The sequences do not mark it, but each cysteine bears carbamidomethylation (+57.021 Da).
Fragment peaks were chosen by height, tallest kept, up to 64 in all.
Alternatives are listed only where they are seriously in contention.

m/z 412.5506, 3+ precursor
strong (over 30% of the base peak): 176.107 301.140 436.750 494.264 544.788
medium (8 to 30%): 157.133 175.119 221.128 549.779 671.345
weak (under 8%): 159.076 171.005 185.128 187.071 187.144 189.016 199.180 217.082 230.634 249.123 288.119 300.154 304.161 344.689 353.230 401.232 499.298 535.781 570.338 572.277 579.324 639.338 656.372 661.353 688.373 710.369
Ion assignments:
m/z 175.119: y1 +R
m/z 304.161: y2 +E
m/z 230.634: y3^2 +R
m/z 688.373: y5 +VE
m/z 344.689: y5^2
m/z 401.232: y6^2 +I
m/z 436.750: y7^2 +A
m/z 494.264: y8^2 +D
m/z 544.788: y9^2 +T
m/z 249.123: b2 +FT
m/z 572.277: y4-NH3
m/z 671.345: y5-NH3
m/z 535.781: y9-H2O^2
m/z 221.128: a2
m/z 157.133: int AI-CO
m/z 159.076: int DA-CO
m/z 185.128: int AI
m/z 187.071: int DA
m/z 217.082: int TD
m/z 288.119: int TDA
m/z 300.154: int DAI
Sequence: FTDAIVERER, 0.99
Modified residues: none
Calculated mass: 1234.6306 Da
Intensity explained: 75%
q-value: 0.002
Measured neutral mass: 1234.630 Da
Order taken from the database: V6-E7

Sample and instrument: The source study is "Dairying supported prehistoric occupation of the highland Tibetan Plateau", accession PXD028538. Calculus demineralized in EDTA, SP3 protocol (GuHCl, TCEP, CAA, magnetic beads), trypsin digestion, C18 StageTip desalting; nanoACQUITY C18 HSS T3 nanoLC, Q Exactive DDA top-12 HCD, positive mode. The sample: extract: SP3 protein extraction, tryptic peptides. The protein sample was treated with trypsin for digestion. Instrument | Q Exactive.